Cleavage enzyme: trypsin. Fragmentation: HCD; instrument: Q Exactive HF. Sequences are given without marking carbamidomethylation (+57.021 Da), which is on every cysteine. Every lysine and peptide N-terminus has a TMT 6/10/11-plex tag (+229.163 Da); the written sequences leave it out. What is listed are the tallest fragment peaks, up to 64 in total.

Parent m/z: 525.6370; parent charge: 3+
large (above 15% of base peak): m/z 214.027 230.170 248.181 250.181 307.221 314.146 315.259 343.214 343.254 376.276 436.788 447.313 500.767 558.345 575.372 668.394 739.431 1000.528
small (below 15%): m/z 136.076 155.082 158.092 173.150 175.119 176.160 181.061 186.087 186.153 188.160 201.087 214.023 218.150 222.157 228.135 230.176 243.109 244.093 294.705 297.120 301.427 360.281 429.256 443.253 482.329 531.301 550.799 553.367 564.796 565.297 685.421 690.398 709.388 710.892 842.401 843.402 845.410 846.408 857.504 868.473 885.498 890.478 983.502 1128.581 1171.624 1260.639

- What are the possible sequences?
  IRADAEDQAK
Certainty: 99%

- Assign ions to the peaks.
  376.276 y1, 447.313 y2, 575.372 y3, 690.398 y4, 890.478 y6, 343.254 b1, 250.181 b2++, 685.421 b4, 343.214 b4++, 885.498 b6, 443.253 b6++, 1000.528 b7, 500.767 b7++, 1128.581 b8, 564.796 b8++, 558.345 y3-NH3, 482.329 b2-NH3, 553.367 b3-NH3, 668.394 b4-NH3, 739.431 b5-NH3, 868.473 b6-NH3, 983.502 b7-NH3, 315.259 a1, 857.504 a6, 201.087 int. AE, 244.093 int. DQ, 230.170 whole tag, 565.297 b8++ iso1

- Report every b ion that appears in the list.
  b1, b2, b4, b6, b7 and b8.

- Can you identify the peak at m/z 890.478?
  mz=890.478; ion=y6; description=the last 6 residues (AEDQAK), charge 1+

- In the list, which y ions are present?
  y1, y2, y3, y4 and y6.